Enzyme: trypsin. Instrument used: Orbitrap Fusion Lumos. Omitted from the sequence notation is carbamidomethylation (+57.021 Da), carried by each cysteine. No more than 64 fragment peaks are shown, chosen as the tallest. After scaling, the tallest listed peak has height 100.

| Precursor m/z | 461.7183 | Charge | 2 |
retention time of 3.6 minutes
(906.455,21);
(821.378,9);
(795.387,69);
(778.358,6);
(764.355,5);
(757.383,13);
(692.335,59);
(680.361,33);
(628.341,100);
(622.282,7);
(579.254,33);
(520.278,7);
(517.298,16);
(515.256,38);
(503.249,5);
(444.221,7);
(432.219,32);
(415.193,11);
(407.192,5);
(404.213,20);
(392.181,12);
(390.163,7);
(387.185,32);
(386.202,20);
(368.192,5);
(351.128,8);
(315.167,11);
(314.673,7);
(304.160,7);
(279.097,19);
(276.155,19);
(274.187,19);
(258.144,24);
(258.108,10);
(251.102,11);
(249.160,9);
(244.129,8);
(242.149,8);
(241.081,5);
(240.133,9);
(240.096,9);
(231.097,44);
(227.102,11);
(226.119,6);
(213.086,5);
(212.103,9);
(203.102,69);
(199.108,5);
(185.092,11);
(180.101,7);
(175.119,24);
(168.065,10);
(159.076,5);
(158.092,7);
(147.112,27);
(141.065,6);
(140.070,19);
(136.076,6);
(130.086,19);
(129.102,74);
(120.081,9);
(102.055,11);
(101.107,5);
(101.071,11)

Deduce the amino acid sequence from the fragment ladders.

Given a precursor m/z of 461.7183 and a charge of 2+, the neutral mass equals 921.422 Da.

y ladder as read from the C-terminus, with water plus a proton (19.018) as the base:
y1 175.119: +156.101 = R
y2 304.160: +129.041 = E
y3 432.219: +128.059 = Q
y4 579.254: +147.035 = M(+15.99)
y5 692.335: +113.081 = L/I
y6 821.378: +129.043 = E
What is left from the last y ion to MH+: 101.05 = T

The matched peptide reads TELM(ox)QER and has a calculated mass of 921.423 Da. Telling L from I takes more than these masses.

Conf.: 99%
Assigned peaks:
m/z 628.341: y5-CH4SO
m/z 203.102: a2
m/z 692.335: y5
m/z 231.097: b2
m/z 515.256: y4-CH4SO
m/z 579.254: y4
m/z 432.219: y3
m/z 175.119: y1
m/z 757.383: y6-CH4SO
m/z 415.193: y3-NH3
m/z 101.071: immonium Q
m/z 102.055: immonium E
m/z 821.378: y6
m/z 158.092: y1-NH3
m/z 304.160: y2
m/z 213.086: b2-H2O
Further peaks fit a co-eluting peptide: KDYIQEK/2 at m/z 462.25, with y1 147.112, b2 244.129, y2 276.155, y3 404.213, b3 407.192, y4 517.298, b4 520.278, y5 680.361, y6 795.387